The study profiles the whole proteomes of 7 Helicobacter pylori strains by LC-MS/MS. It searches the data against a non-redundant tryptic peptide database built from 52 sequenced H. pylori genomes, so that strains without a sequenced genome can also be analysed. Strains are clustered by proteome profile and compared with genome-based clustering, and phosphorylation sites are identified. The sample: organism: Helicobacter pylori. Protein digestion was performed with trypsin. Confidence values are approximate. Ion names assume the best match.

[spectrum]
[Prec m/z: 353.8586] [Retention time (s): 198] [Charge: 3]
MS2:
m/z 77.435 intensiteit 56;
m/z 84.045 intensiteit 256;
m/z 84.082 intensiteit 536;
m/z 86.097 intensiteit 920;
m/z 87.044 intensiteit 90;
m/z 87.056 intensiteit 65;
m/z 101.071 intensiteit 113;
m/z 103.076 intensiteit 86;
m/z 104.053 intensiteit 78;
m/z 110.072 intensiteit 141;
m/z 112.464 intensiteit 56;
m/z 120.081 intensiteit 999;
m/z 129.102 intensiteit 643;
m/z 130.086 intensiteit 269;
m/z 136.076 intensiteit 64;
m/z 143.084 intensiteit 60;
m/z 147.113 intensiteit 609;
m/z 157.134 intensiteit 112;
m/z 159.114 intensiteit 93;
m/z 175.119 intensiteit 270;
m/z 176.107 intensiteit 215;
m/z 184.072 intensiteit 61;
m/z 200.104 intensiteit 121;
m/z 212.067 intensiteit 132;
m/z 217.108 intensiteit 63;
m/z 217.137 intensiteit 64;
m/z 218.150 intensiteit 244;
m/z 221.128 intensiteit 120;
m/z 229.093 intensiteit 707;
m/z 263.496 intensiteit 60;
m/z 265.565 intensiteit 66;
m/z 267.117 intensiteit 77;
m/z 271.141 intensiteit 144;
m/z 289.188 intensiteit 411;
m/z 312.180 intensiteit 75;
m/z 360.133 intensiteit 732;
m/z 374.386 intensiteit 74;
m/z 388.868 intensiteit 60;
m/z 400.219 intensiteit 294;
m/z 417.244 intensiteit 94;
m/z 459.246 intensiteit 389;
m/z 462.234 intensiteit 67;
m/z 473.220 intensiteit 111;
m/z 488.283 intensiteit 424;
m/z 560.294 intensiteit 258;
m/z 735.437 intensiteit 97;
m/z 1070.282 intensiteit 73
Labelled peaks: y_1 +K (147.113) | y_2 +A (218.150) | y_3 +A (289.188) | y_4 +Q (417.244) | y_5 +A (488.283) | b_2 +NN (229.093) | b_3 +M (360.133) | b_4 +I (473.220) | y_1-H2O (129.102) | y_1-NH3 (130.086) | y_4-NH3 (400.219) | b_2-NH3 (212.067) | a_1 (87.056) | int. AQ (200.104) | int. AQA (271.141) | imm. Q-NH3 (84.045) | imm. K-NH3 (84.082) | imm. L/I (86.097) | imm. Q (101.071) | imm. M (104.053)
Proposed sequence: NNMIVAQAAK (prob. 99%)
Modifications: none
Formula: C44H78N14O14S
Precursor error: -0.3 ppm
Explained intensity: 64%
Measured neutral mass: 1058.554 Da
Order not shown by the fragments: none